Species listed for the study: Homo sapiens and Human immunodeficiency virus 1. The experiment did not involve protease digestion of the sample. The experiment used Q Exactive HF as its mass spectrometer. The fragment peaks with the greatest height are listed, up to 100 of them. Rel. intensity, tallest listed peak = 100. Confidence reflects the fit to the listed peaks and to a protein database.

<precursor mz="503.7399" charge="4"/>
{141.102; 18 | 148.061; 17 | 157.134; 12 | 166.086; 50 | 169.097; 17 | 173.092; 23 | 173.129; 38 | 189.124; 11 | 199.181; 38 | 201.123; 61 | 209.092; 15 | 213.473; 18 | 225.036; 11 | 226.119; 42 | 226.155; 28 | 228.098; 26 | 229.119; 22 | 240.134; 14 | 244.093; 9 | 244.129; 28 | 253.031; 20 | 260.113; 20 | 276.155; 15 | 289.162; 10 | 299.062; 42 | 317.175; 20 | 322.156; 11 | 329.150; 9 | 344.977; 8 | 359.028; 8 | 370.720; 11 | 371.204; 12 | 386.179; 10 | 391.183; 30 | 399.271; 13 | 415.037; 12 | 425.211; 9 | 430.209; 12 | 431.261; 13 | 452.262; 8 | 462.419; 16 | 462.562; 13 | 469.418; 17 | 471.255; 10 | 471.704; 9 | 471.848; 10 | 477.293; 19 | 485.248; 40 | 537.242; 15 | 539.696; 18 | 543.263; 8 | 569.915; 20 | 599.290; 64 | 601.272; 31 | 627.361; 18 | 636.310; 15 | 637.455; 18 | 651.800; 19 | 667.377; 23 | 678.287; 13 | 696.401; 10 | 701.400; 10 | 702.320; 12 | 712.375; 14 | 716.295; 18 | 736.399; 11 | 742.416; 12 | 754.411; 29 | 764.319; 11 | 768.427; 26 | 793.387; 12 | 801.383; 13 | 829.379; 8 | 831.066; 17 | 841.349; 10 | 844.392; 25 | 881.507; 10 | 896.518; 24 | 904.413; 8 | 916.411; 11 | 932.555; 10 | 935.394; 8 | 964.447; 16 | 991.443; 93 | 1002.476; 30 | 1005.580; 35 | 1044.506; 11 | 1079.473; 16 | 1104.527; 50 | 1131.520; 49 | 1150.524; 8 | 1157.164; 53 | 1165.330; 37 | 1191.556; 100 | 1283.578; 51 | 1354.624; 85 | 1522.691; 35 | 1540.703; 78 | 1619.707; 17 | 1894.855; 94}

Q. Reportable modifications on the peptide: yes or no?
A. The answer is no.

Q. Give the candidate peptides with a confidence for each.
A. VEDKWYSLSGRQGDDKE
ID confidence: confident, 99%
Other possibilities: nothing close

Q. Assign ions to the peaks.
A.
148.061,y1
201.123,a2
229.119,b2
276.155,y2
391.183,y3
430.209,int. DKW
829.379,y7-H2O
904.413,y8
991.443,y9
1104.527,y10
1191.556,y11
1354.624,y12
1522.691,y13-H2O
1540.703,y13
1894.855,y16-H2O

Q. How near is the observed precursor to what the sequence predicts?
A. Error +1.1 ppm vs. calculated m/z 503.7394.